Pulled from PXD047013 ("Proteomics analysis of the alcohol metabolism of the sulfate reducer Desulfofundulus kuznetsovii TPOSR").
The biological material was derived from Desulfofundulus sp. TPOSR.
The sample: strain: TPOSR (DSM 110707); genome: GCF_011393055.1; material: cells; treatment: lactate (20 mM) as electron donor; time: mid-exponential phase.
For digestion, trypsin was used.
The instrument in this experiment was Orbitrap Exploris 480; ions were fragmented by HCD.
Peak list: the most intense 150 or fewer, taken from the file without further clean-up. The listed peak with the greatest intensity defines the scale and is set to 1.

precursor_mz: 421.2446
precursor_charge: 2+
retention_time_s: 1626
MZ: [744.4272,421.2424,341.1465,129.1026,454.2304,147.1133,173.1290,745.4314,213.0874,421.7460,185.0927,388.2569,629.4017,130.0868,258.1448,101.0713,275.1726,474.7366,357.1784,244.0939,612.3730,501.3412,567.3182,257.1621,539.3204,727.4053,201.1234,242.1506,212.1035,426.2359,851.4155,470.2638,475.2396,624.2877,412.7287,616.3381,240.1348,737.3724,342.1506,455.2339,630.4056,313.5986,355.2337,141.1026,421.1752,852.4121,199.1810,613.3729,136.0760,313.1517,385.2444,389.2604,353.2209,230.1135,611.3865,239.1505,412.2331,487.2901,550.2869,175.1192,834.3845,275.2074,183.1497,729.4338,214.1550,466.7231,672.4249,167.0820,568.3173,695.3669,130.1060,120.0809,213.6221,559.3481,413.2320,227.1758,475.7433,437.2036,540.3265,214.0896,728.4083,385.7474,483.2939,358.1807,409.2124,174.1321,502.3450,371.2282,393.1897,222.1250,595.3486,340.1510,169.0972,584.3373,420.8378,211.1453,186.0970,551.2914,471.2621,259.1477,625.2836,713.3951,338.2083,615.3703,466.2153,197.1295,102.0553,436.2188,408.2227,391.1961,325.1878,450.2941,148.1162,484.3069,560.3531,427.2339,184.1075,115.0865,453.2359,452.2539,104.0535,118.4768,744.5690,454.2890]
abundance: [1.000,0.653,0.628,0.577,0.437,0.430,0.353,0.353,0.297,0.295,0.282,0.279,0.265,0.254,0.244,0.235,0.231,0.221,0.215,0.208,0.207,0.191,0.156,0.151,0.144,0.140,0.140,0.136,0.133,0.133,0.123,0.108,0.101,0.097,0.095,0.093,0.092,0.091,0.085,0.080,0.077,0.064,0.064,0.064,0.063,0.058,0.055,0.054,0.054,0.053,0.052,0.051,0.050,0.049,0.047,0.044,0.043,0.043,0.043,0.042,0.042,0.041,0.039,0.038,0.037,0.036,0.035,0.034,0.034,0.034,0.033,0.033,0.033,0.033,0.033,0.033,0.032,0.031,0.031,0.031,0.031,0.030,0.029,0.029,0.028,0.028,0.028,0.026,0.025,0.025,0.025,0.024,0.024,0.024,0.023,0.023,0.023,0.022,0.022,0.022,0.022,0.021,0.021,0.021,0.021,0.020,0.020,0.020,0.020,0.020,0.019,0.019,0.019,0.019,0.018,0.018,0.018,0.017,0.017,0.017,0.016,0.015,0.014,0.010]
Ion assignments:
ion	m/z
y6	744.4272
p^2	421.2424
b3	341.1465
y1-H2O	129.1026
b4	454.2304
y1	147.1133
y6 M+1	745.4314
b2	213.0874
p^2 M+1	421.7460
a2	185.0927
y3	388.2569
y5	629.4017
y1-NH3	130.0868
y2-NH3	258.1448
Q immonium	101.0713
y2	275.1726
internal DQI	357.1784
internal DQ	244.0939
y5-NH3	612.3730
y4	501.3412
b5	567.3182
y2-H2O	257.1621
a5	539.3204
y6-NH3	727.4053
internal QI	242.1506
a4	426.2359
internal DQIL	470.2638
p-NH3^2	412.7287
b3 M+1	342.1506
b4 M+1	455.2339
y5 M+1	630.4056
internal QIL	355.2337
internal IL-CO	199.1810
y5-NH3 M+1	613.3729
a3	313.1517
y3 M+1	389.2604
b5-NH3	550.2869
internal QI-CO	214.1550
b5 M+1	568.3173
y1-H2O M+1	130.1060
p-NH3^2 M+1	413.2320
internal IL	227.1758
b4-NH3	437.2036
a5 M+1	540.3265
b2 M+1	214.0896
y6-NH3 M+1	728.4083
internal QILQ	483.2939
internal DQI M+1	358.1807
y4 M+1	502.3450
y3-NH3	371.2282
a2 M+1	186.0970
b5-NH3 M+1	551.2914
y2-NH3 M+1	259.1477
b4-H2O	436.2188
y1 M+1	148.1162
Assignment: PDQILQK
Probability correct: 99%
PTMs: none | Theoretical neutral mass: 840.4705 Da | Precursor error: +4.9 ppm | Bonds covered: 6 of 6 | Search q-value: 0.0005 | Cleavage: one end was not made by the enzyme | Residues the ladder does not order: none